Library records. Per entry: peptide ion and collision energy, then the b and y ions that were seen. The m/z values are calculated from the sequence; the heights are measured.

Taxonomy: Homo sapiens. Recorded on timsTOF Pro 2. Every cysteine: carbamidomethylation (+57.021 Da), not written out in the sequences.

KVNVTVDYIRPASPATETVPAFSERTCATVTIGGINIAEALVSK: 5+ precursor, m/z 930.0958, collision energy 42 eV
333.213[51%] <y3>
446.297[38%] <y4>
517.334[53%] <y5>
641.398[42%] <b6>
642.880[40%] <y13++>
643.367[12%] <b11++>
646.377[54%] <y6>
717.414[100%] <y7>
722.401[45%] <b13++>
756.425[40%] <b7>
806.446[55%] <b15++>
830.498[72%] <y8>
856.970[51%] <b16++>
921.491[86%] <b17++>
944.541[47%] <y9>
972.015[57%] <b18++>
1021.549[44%] <b19++>
1032.572[59%] <b9>
1057.625[30%] <y10>
1105.594[52%] <b21++>
1114.647[55%] <y11>
1171.668[38%] <y12>
1254.660[55%] <y24++>
1303.186[59%] <y25++>
1385.800[44%] <y14>
1467.766[5%] <y28++>
1484.868[55%] <y15>

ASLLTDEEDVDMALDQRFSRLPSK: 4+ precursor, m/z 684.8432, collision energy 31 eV
272.160[55%] <b3>
385.245[44%] <b4>
486.292[36%] <b5>
559.825[59%] <y9++>
617.339[33%] <y10++>
673.881[25%] <y11++>
709.399[87%] <y12++>
730.362[32%] <b7>
774.919[93%] <y13++>
832.433[93%] <y14++>
881.967[40%] <y15++>
939.481[100%] <y16++>
974.431[20%] <b9>
1004.002[68%] <y17++>
1068.523[71%] <y18++>
1118.643[33%] <y9>
1126.037[45%] <y19++>
1176.560[62%] <y20++>
1188.527[29%] <b11>
1390.604[32%] <b13>

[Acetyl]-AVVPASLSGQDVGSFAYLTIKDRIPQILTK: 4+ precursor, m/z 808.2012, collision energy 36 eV
213.123[59%] <b2>
312.192[100%] <b3>
361.245[48%] <y3>
480.282[38%] <b5>
567.314[61%] <b6>
606.377[69%] <y10++>
699.440[38%] <y6>
713.443[62%] <y12++>
767.430[59%] <b8>
769.985[56%] <y13++>
851.517[93%] <y14++>
887.035[32%] <y15++>
952.510[29%] <b10>
960.569[47%] <y16++>
1032.596[50%] <y18++>
1139.644[24%] <y20++>
1203.673[51%] <y21++>
1223.627[50%] <b13>
1232.184[47%] <y22++>
1275.700[30%] <y23++>

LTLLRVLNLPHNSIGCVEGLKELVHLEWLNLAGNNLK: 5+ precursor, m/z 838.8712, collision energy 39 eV
545.304[61%] <y5>
567.374[21%] <b10++>
571.819[73%] <y10++>
616.341[100%] <y6>
692.925[82%] <b12++>
729.425[48%] <y7>
736.441[54%] <b13++>
761.412[87%] <y13++>
792.983[58%] <b14++>
821.494[77%] <b15++>
843.468[39%] <y8>
901.509[58%] <b16++>
923.604[42%] <b8>
932.010[51%] <y16++>
951.043[56%] <b17++>
956.552[42%] <y9>
996.057[74%] <y17++>
1015.564[44%] <b18++>
1036.688[33%] <b9>
1044.075[25%] <b19++>
1081.110[66%] <y19++>
1100.617[24%] <b20++>
1142.632[35%] <y10>
1145.631[29%] <y20++>
1271.674[47%] <y11>
1303.692[21%] <y23++>